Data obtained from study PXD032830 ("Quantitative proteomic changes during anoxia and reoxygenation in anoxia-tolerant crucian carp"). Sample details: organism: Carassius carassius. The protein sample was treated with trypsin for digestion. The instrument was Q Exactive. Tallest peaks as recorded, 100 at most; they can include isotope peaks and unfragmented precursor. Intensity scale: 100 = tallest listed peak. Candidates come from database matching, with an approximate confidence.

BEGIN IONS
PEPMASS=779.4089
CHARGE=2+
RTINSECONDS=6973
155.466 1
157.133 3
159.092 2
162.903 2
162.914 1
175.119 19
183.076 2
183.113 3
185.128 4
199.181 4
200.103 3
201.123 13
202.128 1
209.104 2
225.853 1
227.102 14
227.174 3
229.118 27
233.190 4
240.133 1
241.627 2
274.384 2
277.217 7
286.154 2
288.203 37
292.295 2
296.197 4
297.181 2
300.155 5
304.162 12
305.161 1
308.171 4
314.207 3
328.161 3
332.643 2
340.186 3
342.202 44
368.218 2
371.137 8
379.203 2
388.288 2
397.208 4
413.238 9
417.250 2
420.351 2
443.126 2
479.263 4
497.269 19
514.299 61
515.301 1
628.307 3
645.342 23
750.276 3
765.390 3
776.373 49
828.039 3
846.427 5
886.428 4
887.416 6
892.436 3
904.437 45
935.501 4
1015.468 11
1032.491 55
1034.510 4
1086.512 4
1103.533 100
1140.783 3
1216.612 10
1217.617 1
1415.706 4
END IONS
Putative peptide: LDLLAQQMMPEIR
Posterior probability: 70%
Not ruled out: LDLIAQQMMPEIR 30%
Marked peaks under the best match:
175.119	y1
288.203	y2
417.250	y3
514.299	y4
645.342	y5
776.373	y6
904.437	y7
1032.491	y8
1103.533	y9
1216.612	y10
229.118	b2
342.202	b3
497.269	y4-NH3
628.307	y5-NH3
886.428	y7-H2O
887.416	y7-NH3
1015.468	y8-NH3
1086.512	y9-NH3
201.123	a2
314.207	a3
157.133	LA-CO internal
185.128	LA internal
199.181	LL-CO internal
200.103	AQ internal
227.102	PE internal
227.174	LL internal
328.161	AQQ internal
340.186	PEI internal
413.238	DLLA internal
202.128	a2 isotope
515.301	y4 isotope
1217.617	y10 isotope